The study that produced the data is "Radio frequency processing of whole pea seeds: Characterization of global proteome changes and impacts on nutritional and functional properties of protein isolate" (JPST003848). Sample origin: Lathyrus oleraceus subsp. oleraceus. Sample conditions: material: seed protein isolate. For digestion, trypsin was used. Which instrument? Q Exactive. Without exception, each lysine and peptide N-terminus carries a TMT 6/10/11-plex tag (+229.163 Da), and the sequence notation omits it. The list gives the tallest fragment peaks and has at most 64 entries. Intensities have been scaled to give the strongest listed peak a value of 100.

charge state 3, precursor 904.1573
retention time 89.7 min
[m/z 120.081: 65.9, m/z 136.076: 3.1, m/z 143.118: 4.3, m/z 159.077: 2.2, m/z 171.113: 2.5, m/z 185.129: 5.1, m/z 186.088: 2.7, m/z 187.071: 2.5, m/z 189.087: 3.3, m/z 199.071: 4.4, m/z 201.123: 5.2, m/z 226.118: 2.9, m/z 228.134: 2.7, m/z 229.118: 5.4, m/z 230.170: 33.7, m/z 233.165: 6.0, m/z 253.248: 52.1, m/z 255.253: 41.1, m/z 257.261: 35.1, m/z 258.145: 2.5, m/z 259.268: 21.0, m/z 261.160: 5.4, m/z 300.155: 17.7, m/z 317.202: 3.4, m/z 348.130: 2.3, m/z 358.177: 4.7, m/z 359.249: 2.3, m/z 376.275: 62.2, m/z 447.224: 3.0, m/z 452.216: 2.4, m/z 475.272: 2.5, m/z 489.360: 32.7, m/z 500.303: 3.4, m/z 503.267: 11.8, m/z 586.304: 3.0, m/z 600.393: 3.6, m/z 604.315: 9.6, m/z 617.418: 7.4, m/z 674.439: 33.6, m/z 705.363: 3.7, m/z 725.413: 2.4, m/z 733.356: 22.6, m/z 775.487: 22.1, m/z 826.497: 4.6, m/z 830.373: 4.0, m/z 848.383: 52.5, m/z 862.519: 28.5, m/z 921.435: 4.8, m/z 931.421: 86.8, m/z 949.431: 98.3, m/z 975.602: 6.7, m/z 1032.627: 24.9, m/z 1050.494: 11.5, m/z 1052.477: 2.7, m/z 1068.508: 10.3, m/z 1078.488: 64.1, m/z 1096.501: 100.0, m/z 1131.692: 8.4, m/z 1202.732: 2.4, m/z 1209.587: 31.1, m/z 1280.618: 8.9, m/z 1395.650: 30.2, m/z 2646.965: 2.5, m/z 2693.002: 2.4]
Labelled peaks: 120.081 (imm F) | 143.118 (internal AV-CO) | 159.077 (internal TG) | 171.113 (internal AV) | 185.129 (internal IA) | 186.088 (internal GQ) | 187.071 (internal GE) | 189.087 (internal ST) | 201.123 (internal LS) | 228.134 (internal AVG) | 229.118 (internal DL) | 230.170 (cleaved tag) | 233.165 (internal FI-CO) | 258.145 (internal GLS) | 261.160 (internal FI) | 300.155 (internal IAD) | 317.202 (b1+) | 359.249 (y1-NH3+) | 376.275 (y1+) | 447.224 (internal FIAD) | 475.272 (a3+) | 489.360 (y2+) | 503.267 (b3+) | 586.304 (b4-H2O+) | 600.393 (y3-NH3+) | 604.315 (b4+) | 617.418 (y3+) | 674.439 (y4+) | 705.363 (a5+) | 733.356 (b5+) | 775.487 (y5+) | 830.373 (b6-H2O+) | 848.383 (b6+) | 862.519 (y6+) | 921.435 (a7+) | 931.421 (b7-H2O+) | 949.431 (b7+) | 975.602 (y7+) | 1032.627 (y8+) | 1068.508 (a8+) | 1078.488 (b8-H2O+) | 1096.501 (b8+) | 1131.692 (y9+) | 1202.732 (y10+) | 1209.587 (b9+) | 1280.618 (b10+) | 1395.650 (b11+)
Peptide call: SGETEDTFIADLAVGLSTGQIK 99%
Modified residues: only the fixed ones
Calculated mass: 2709.4478 Da
Share of listed intensity explained: 83%
Bond coverage: 20 of 21
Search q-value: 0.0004
Organism: Pisum sativum
Residues the ladder does not order: G2-E3